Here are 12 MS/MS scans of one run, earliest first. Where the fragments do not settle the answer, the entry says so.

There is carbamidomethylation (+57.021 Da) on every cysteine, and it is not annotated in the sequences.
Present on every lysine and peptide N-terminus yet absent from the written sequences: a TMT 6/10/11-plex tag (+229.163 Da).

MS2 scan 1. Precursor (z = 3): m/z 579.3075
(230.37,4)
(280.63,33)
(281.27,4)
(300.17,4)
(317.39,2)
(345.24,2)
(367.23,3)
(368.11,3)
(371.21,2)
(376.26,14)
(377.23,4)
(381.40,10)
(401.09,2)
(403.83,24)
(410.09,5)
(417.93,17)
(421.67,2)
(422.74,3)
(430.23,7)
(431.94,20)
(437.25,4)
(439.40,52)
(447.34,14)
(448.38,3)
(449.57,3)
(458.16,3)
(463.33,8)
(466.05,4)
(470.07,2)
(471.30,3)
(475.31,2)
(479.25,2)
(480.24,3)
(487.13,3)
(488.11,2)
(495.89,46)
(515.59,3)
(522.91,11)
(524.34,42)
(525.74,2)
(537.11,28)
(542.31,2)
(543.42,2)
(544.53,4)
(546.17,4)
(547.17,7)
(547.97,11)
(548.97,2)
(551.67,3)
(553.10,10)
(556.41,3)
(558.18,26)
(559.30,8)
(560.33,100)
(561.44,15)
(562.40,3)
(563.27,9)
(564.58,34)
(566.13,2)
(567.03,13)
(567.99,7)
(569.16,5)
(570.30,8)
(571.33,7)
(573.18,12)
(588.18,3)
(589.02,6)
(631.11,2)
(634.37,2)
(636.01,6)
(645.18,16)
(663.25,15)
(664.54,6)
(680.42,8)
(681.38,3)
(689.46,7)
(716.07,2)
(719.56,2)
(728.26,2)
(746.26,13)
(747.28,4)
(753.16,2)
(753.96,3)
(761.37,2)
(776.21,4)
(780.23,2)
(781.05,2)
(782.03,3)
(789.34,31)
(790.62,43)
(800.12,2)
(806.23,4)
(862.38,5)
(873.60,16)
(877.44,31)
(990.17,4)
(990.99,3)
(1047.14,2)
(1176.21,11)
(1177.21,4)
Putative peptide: M[Oxidation]PM[Oxidation]NAALGEPSK
Match confidence: confident
Ion assignments: y(3)++ at 280.63, y(1) at 376.26, b(5)++ at 403.83, b(6)++ at 439.40, y(2) at 463.33, b(7)++ at 495.89, b(8)++ at 524.34, y(3)-H2O at 542.31, y(9)++ at 558.18, y(3) at 560.33, y(3) 13C at 561.44, y(11)++ at 680.42, y(4) at 689.46, y(5) at 746.26, y(5) 13C at 747.28, b(5)-NH3 at 789.34, b(5) at 806.23, b(6) at 877.44

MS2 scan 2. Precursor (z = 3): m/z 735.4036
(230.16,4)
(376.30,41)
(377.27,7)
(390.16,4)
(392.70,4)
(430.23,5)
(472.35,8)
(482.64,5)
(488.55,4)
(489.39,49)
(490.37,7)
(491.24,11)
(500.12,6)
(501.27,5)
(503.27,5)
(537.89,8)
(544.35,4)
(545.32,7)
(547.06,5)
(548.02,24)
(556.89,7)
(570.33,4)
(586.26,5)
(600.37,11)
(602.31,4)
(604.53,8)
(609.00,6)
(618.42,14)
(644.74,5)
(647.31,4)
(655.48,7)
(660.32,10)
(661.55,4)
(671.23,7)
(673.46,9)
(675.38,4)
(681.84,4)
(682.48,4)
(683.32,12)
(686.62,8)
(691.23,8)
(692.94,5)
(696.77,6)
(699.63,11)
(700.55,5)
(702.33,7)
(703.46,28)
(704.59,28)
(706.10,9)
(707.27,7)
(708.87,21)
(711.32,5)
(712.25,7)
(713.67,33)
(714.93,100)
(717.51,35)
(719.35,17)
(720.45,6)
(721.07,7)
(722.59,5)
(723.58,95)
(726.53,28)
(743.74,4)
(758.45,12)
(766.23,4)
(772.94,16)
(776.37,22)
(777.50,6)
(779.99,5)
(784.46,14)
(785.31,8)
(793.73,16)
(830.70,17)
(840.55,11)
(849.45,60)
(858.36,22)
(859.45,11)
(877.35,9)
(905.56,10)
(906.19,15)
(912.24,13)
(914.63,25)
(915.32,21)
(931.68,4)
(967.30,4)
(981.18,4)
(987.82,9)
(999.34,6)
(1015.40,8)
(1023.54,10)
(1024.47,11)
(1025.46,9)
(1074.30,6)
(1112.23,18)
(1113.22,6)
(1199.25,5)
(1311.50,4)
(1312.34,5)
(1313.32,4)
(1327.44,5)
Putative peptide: QNPNTQSLSQTGTELK
Match confidence: confident
Ion assignments: y(1) at 376.30, y(1) 13C at 377.27, b(2) or y(2)-NH3 at 472.35, y(2) at 489.39, y(2) 13C at 490.37, y(8)-H2O++ at 537.89, b(8)-H2O++ at 548.02, b(8)++ at 556.89, b(9)++ or y(3)-H2O at 600.37, y(3) at 618.42, b(4) at 683.32, b(11)-H2O++ at 706.10, b(11)++ at 714.93, y(4) at 719.35, y(4) 13C at 720.45, y(5)-H2O at 758.45, y(5) at 776.37, y(5) 13C at 777.50, b(5) at 784.46, b(5) 13C at 785.31, b(13)++ at 793.73, b(14)-H2O++ at 849.45, y(6) at 877.35, b(15)-H2O++ at 906.19, b(6) at 912.24, b(7) at 999.34

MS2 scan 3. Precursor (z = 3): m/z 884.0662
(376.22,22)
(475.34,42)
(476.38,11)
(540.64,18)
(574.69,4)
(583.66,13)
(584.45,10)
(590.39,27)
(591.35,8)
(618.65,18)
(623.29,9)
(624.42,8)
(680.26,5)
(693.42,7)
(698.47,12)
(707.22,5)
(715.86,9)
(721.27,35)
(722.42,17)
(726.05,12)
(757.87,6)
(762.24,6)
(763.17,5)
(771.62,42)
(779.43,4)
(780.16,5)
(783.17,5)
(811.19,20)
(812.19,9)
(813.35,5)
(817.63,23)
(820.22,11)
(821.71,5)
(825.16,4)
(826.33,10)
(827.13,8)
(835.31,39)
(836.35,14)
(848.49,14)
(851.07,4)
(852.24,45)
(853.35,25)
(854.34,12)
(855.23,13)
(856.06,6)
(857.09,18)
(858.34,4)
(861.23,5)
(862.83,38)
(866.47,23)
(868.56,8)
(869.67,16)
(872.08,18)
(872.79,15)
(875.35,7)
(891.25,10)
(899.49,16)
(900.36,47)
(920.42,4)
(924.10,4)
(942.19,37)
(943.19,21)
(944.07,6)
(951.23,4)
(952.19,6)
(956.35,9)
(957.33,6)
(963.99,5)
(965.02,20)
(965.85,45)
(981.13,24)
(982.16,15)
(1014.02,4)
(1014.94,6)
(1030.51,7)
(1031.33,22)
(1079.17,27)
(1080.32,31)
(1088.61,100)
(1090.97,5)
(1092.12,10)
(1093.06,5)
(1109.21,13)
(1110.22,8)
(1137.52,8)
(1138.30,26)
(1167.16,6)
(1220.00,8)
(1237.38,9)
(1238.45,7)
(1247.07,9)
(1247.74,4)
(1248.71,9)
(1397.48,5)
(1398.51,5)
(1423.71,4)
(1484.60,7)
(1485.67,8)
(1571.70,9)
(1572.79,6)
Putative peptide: TYEGMMHSSCQQEMMDVK
Match confidence: confident
Ion assignments: y(1) at 376.22, y(2) at 475.34, y(2) 13C at 476.38, b(8)++ at 583.66, y(3) at 590.39, y(3) 13C at 591.35, b(3) at 623.29, b(4) at 680.26, b(10)++ at 707.22, y(4) at 721.27, y(4) 13C at 722.42, b(11)++ at 771.62, b(5) at 811.19, b(5) 13C at 812.19, b(12)-H2O++ at 826.33, b(12)++ at 835.31, y(5) at 852.24, y(5) 13C at 853.35, y(12)++ at 855.23, b(13)++ at 900.36, y(13)++ at 920.42, b(6) at 942.19, b(6) 13C at 943.19, b(14)-H2O++ at 956.35, b(14)++ at 965.85, y(6) at 981.13, y(6) 13C at 982.16, b(15)++ at 1031.33, b(16)++ at 1088.61, y(7) at 1109.21, y(7) 13C at 1110.22, b(17)++ or a(8) at 1138.30, y(8) at 1237.38, y(8) 13C at 1238.45, y(9) at 1397.48, y(9) 13C at 1398.51, y(10) at 1484.60, y(11) at 1571.70, y(11) 13C at 1572.79

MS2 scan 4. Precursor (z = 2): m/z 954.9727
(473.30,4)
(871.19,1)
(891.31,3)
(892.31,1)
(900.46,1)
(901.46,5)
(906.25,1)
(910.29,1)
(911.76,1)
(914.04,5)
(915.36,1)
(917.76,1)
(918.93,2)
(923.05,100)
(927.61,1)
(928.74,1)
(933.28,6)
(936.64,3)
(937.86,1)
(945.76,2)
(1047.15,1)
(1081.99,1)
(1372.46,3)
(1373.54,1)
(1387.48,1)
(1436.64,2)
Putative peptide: AGDMENAENILTVM[Oxidation]R
Match confidence: possible
Ion assignments: b(3) at 473.30, b(7)-NH3 at 901.46, y(12) at 1436.64

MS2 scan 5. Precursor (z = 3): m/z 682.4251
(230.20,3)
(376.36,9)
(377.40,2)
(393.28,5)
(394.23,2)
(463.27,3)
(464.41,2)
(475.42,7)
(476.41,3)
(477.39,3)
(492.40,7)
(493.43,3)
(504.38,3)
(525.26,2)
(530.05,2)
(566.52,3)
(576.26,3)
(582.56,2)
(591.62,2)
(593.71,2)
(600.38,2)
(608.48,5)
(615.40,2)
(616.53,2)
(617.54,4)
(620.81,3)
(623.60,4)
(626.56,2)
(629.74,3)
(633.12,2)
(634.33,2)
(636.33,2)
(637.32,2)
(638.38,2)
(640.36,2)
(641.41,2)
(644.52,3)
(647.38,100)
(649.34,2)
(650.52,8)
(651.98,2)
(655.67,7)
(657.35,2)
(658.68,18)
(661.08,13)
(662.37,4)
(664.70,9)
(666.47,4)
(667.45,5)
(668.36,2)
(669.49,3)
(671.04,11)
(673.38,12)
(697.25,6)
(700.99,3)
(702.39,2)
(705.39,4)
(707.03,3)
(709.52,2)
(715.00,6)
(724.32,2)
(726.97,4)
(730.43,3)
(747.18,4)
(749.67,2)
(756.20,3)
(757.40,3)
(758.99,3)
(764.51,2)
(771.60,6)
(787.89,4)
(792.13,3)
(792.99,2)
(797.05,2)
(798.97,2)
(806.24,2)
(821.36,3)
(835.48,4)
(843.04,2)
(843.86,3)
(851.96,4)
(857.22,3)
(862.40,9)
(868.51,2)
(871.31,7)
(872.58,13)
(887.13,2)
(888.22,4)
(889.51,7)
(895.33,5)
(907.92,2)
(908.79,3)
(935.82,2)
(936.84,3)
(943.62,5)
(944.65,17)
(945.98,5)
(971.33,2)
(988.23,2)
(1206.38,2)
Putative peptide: LQTEKQELLQK
Match confidence: probable
Ion assignments: y(1) at 376.36, y(1) 13C at 377.40, y(2) at 504.38, y(3) at 617.54, b(7)++ at 658.68, y(7)++ or a(4) at 673.38, y(4) at 730.43

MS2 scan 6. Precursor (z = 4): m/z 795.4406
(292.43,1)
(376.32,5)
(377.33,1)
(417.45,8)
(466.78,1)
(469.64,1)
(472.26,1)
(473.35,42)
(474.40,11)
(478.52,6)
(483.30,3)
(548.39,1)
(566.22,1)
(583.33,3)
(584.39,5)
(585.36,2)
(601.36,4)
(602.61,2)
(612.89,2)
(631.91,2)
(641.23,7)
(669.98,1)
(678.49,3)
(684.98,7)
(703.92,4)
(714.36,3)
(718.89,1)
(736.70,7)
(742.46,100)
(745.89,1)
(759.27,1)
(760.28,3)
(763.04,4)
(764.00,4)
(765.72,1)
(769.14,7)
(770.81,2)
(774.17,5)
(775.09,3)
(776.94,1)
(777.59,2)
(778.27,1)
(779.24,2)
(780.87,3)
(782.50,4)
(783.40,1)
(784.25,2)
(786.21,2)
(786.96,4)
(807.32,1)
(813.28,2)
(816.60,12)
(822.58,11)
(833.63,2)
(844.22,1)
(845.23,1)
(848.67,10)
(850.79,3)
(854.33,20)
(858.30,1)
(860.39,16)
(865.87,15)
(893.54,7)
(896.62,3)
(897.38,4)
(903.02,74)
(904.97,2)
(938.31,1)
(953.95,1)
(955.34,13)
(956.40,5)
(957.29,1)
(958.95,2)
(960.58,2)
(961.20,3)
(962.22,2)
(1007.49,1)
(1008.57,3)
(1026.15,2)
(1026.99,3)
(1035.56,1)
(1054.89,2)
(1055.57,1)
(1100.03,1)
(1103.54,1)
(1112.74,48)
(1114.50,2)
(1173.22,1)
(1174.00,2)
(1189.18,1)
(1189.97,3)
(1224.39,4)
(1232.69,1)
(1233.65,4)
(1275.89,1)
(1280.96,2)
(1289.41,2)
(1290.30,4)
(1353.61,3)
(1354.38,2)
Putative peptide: MKDVYEKNPQMGDPGSLQPK
Match confidence: confident
Ion assignments: y(1) at 376.32, y(1) 13C at 377.33, b(3)++ at 417.45, y(2) at 473.35, y(2) 13C at 474.40, y(3)-H2O at 583.33, y(3)-NH3 at 584.39, y(3)-NH3 13C at 585.36, y(3) at 601.36, y(4) at 714.36, y(12)++ at 742.46, b(16)-H2O+++ or b(3)-NH3 at 816.60, b(16)+++ at 822.58, b(3) at 833.63, b(8)++ at 848.67, b(17)-H2O+++ at 854.33, b(17)+++ at 860.39, b(18)+++ at 903.02, y(7) at 955.34, y(7) 13C at 956.40, b(10)++ at 961.20, b(13)++ at 1112.74, b(18)++ at 1353.61

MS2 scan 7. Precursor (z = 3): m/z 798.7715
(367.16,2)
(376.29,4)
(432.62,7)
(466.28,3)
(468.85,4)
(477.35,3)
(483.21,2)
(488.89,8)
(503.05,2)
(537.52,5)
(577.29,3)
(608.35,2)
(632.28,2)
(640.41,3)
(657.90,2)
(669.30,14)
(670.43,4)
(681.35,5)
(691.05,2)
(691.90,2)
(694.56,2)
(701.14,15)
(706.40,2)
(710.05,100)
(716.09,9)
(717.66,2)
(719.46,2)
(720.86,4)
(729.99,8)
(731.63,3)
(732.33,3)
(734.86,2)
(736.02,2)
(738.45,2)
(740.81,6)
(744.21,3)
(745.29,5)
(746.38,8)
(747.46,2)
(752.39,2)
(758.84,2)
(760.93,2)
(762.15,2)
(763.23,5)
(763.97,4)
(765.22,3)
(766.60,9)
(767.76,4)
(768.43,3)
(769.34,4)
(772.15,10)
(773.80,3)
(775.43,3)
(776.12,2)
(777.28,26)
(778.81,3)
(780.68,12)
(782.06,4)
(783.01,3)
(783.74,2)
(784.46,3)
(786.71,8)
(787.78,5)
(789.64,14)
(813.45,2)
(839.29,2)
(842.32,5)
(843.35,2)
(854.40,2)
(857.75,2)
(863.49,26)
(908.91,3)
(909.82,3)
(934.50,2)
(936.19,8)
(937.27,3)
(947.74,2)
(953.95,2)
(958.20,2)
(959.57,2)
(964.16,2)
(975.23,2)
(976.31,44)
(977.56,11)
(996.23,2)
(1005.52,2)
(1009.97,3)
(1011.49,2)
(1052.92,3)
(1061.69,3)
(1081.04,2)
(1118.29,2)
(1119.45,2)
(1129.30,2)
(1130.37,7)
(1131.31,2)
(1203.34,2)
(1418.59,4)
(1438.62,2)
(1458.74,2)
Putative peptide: SSPPAPPLPPGSGSPGTPQALPR
Match confidence: confident
Ion assignments: y(3)-H2O at 367.16, b(5) at 669.30, b(5) 13C at 670.43, y(6) at 681.35, y(15)-H2O++ or y(15)-NH3++ at 701.14, y(15)++ at 710.05, b(14)++ at 729.99, y(16)++ at 766.60, b(7) or y(18)++ at 863.49, b(8) at 976.31, y(15) at 1418.59, b(14) at 1458.74

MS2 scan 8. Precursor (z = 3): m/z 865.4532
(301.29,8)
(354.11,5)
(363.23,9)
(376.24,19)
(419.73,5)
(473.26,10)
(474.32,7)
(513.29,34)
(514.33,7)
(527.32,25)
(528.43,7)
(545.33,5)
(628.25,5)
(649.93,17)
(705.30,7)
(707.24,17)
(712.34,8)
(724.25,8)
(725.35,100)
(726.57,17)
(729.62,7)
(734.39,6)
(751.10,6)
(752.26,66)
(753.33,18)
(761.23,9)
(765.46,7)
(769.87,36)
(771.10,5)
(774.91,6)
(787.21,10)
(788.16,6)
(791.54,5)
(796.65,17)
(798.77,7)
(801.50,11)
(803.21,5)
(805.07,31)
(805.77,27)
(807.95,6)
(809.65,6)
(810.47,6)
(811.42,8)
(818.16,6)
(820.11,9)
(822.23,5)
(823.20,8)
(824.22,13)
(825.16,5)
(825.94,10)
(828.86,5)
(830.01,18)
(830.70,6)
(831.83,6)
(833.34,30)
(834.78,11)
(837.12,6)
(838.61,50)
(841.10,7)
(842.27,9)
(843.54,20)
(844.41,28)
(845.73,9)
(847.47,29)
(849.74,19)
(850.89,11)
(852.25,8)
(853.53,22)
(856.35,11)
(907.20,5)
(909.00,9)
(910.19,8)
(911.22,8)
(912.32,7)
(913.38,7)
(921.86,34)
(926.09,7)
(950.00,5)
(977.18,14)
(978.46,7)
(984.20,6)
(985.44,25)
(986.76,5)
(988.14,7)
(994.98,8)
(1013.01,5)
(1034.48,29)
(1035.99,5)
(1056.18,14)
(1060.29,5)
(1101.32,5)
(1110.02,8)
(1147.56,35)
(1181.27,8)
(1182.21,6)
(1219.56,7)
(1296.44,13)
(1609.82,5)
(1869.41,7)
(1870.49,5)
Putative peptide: APEPQPQGFDNQAFLPDHK
Match confidence: confident
Ion assignments: b(1) at 301.29, y(4)++ at 363.23, y(1) at 376.24, y(5)++ at 419.73, y(2) at 513.29, y(2) 13C at 514.33, b(3) at 527.32, b(3) 13C at 528.43, y(3) at 628.25, y(9)++ at 649.93, y(10)++ or y(4)-H2O at 707.24, y(4) at 725.35, b(5)-H2O at 734.39, b(5) at 752.26, b(5) 13C at 753.33, b(12)++ at 769.87, b(13)++ at 805.07, y(12)++ at 809.65, y(5) at 838.61, y(14)++ at 921.86, b(16)++ at 984.20, y(6) at 985.44, b(8) or y(16)++ at 1034.48, b(18)++ at 1110.02, y(18)++ at 1147.56, b(10) at 1296.44, b(13) at 1609.82

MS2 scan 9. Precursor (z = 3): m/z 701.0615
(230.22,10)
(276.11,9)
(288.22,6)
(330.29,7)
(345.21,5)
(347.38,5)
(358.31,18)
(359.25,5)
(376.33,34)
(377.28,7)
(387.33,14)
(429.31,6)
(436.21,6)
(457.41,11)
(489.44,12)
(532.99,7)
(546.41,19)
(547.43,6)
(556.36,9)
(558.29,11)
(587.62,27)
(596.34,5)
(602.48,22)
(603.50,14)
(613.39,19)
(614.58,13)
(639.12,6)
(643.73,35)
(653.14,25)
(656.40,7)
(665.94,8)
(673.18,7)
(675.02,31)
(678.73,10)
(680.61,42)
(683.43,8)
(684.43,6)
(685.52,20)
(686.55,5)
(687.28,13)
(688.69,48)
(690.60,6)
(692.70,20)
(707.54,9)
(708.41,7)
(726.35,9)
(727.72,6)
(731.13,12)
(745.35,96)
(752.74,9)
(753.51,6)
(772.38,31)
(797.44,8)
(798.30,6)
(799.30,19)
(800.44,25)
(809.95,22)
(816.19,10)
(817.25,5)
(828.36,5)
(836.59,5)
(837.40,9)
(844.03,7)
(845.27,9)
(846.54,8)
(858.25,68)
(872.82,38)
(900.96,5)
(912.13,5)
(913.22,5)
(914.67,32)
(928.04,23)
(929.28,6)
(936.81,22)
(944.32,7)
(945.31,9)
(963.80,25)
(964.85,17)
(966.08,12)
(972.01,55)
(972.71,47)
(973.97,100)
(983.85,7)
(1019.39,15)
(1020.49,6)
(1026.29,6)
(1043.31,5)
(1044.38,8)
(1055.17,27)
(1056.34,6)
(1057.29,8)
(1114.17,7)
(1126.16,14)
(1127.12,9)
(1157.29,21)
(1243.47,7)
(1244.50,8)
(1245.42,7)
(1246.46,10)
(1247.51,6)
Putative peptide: QAEEEKMALPELVR
Match confidence: confident
Ion assignments: a(1) at 330.29, b(1) at 358.31, b(1) 13C at 359.25, y(3) at 387.33, b(2) at 429.31, b(3) at 558.29, b(6)++ at 587.62, y(5)-NH3 at 596.34, y(5) at 613.39, y(9)++ at 643.73, b(7)++ at 653.14, b(4) at 687.28, b(8)++ at 688.69, y(6) at 726.35, b(9)++ at 745.35, y(11)++ at 772.38, y(7) at 797.44, b(5)-NH3 at 799.30, y(12)++ at 837.40, b(11)++ at 858.25, y(13)++ at 872.82, b(12)++ at 914.67

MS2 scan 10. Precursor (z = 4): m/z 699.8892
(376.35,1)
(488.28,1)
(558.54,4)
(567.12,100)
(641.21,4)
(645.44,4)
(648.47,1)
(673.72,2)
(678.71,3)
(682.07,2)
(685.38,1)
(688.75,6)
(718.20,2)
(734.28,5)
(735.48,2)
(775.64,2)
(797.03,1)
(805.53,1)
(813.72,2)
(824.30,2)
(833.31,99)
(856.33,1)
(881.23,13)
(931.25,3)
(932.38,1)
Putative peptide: EFIDACLNKDPSFRPTAK
Match confidence: probable
Ion assignments: y(8)++ at 567.12, y(4) at 645.44, y(14)+++ at 688.75, b(14)+++ at 718.20, b(4) at 734.28, b(4) 13C at 735.48, y(17)+++ at 813.72, b(10)++ at 833.31, b(11)++ at 881.23

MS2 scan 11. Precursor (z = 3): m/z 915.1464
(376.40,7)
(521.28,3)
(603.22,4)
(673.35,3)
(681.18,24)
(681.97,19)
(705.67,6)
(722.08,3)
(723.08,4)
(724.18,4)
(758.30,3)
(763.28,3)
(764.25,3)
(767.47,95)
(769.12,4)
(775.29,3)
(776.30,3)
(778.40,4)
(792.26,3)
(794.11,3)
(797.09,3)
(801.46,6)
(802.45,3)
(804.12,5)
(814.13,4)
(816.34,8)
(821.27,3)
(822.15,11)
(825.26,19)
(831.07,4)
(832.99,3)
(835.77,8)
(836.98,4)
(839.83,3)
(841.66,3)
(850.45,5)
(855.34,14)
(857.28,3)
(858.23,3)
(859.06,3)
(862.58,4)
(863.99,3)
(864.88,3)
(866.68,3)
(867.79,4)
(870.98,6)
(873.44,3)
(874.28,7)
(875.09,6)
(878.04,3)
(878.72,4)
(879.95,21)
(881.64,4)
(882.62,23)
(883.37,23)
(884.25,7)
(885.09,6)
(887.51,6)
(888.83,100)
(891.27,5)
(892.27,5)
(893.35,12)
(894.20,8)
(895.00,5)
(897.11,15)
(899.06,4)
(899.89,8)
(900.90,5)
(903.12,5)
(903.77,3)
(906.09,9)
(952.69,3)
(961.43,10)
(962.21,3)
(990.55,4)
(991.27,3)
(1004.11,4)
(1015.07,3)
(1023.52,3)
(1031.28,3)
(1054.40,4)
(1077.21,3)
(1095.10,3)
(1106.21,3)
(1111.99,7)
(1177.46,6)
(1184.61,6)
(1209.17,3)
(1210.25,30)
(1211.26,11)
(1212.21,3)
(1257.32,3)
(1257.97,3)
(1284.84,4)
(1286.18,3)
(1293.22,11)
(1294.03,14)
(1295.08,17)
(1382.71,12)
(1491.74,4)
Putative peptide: CMTTVSWDGDKLQCVQK
Match confidence: confident
Ion assignments: y(3) at 603.22, y(7)++ at 681.18, b(4) at 723.08, y(4) at 763.28, y(9)++ at 767.47, y(10)-NH3++ or y(10)-H2O++ at 816.34, b(5) at 822.15, y(10)++ at 825.26, y(12)++ at 961.43, y(16)++ at 1177.46, b(8) at 1210.25, b(8) 13C at 1211.26

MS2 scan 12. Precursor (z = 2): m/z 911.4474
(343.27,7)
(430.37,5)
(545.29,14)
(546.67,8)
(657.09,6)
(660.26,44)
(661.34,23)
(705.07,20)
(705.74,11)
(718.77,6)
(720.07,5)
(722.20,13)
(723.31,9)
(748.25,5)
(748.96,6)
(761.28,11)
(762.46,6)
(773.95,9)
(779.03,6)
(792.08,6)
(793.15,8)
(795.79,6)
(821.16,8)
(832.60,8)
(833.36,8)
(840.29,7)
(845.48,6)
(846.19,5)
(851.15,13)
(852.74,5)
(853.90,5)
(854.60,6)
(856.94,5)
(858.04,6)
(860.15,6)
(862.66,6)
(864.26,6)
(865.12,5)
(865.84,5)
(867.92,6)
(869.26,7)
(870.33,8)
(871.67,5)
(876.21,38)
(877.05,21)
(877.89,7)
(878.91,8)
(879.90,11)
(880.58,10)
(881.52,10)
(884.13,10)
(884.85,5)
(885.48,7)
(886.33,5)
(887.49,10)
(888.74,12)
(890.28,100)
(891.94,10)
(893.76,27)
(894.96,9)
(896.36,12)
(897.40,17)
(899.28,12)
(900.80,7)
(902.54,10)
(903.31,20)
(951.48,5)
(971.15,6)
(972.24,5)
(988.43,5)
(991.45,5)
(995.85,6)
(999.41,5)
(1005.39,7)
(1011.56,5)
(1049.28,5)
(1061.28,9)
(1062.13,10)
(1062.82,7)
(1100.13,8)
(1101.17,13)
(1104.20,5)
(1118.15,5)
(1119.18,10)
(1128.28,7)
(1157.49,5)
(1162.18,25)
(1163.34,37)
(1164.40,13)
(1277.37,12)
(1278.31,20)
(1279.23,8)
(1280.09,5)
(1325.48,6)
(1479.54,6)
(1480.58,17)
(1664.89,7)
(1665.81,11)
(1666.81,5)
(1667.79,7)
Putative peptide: ISDDTPLEMMTSPR
Match confidence: confident
Ion assignments: b(1) at 343.27, b(3) at 545.29, b(4) at 660.26, b(4) 13C at 661.34, y(6)-NH3 at 705.07, y(6) at 722.20, b(5) at 761.28, b(5) 13C at 762.46, b(6)-H2O at 840.29, y(7) at 851.15, precursor-H2O++ at 902.54, y(9) at 1061.28, y(10) at 1162.18, y(11) at 1277.37, y(13) at 1479.54

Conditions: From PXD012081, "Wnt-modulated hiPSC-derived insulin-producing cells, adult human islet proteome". The sample was sourced from Homo sapiens. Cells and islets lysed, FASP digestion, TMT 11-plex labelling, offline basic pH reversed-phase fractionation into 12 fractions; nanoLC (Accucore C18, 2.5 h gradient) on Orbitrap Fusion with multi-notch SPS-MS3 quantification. The sample: run type: fraction series; material: hiPSC-derived pancreatic endocrine cells and adult pancreatic islets (mixed in TMT pool); extract: basic pH reversed-phase peptide fraction. The digesting enzyme was trypsin. Fragment spectra were generated by CID and measured on Orbitrap Fusion. The fragment scans are low resolution (about ±0.5 m/z).